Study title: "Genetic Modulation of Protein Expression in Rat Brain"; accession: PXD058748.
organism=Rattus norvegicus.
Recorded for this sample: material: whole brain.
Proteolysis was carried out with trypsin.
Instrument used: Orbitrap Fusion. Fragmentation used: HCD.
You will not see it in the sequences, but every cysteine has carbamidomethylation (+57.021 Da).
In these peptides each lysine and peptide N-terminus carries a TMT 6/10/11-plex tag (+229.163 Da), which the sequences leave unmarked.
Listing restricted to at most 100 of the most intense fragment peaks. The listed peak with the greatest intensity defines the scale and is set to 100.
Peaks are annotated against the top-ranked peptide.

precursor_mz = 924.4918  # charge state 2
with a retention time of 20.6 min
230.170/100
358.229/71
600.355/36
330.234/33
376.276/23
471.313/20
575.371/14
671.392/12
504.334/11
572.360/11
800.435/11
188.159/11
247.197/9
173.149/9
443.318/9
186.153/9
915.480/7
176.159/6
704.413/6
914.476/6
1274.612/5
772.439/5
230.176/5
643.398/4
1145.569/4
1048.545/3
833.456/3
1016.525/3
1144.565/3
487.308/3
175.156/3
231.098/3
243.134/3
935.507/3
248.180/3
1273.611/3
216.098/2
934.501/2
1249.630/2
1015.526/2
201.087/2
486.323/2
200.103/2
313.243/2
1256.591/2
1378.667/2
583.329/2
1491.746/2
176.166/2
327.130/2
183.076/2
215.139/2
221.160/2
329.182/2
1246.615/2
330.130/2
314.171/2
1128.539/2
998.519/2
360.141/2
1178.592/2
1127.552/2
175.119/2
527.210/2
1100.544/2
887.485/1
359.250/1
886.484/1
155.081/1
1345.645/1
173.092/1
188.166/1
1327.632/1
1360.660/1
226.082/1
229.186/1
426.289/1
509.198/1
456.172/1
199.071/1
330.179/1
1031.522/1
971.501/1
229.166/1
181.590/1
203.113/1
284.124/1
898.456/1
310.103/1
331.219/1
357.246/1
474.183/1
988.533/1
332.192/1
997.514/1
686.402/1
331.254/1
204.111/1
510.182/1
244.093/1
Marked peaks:
ion	m/z
y1	376.276
y2	504.334
y3	575.371
y4	704.413
y5	833.456
y6	934.501
y7	1048.545
b1	358.229
b2	471.313
b3	600.355
b4	671.392
b5	800.435
b6	914.476
b7	1015.526
b8	1144.565
b9	1273.611
y1-NH3	359.250
y2-H2O	486.323
y2-NH3	487.308
y4-H2O	686.402
y7-NH3	1031.522
b3-NH3	583.329
b7-H2O	997.514
b9-NH3	1256.591
b10-NH3	1327.632
a1	330.234
a2	443.318
a3	572.360
a4	643.398
a5	772.439
a6	886.484
p-H2O++	915.480
EA-CO internal	173.092
EA-H2O internal	183.076
AQ internal	200.103
EA internal	201.087
LE-CO internal	215.139
NT internal	216.098
EN-H2O internal	226.082
TE internal	231.098
LE internal	243.134
EN internal	244.093
LEA internal	314.171
EAE internal	330.130
TEE internal	360.141
ENTE internal	474.183
whole tag	230.170
a6 M+1	887.485
y6 M+1	935.507
b8 M+1	1145.569
Match: QLEAENTEEAQK - almost certain, 99%
Calculated mass: 1846.9678 Da; Intensity explained: 79%; Backbone bonds with an ion: 11 of 11; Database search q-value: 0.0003